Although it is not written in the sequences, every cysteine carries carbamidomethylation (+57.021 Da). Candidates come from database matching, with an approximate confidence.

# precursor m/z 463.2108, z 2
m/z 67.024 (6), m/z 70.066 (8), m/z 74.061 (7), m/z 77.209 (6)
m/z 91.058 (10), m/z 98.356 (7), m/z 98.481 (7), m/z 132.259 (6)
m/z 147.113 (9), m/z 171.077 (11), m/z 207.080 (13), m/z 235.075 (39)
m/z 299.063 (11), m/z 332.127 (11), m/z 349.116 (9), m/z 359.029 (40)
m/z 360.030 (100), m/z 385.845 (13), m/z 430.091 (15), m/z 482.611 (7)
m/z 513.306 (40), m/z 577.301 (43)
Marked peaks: 147.11 is y1+ +K, 577.30 is y5+, 235.08 is b2+ +M[Oxidation]S, 349.12 is b3+ +N, 513.31 is y5-CH4SO+, 171.08 is b2-CH4SO+, 207.08 is a2+, 332.13 is int. PSM[Oxidation], 70.07 is P immonium
ID: M[Oxidation]SNPSM[Oxidation]VK (prob. 0.90)
Elemental formula: C36H64N10O14S2
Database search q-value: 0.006
Protein: pyridoxal 5'-phosphate synthase (glutamine hydrolyzing) (SMACR_04671, A0A8S8ZUG5)
Species: Sordaria macrospora
Precursor neutral mass: 924.407 Da
Order not fixed by the main ion series: M1-S2, P4-V7

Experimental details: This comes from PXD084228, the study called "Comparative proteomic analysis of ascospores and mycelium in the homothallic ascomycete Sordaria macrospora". The sample under study is from Sordaria macrospora. Conditions of this sample: genotype: wild type; medium: SWG medium. Digest: trypsin. MS instrument: Q Exactive HF | fragmentation: HCD.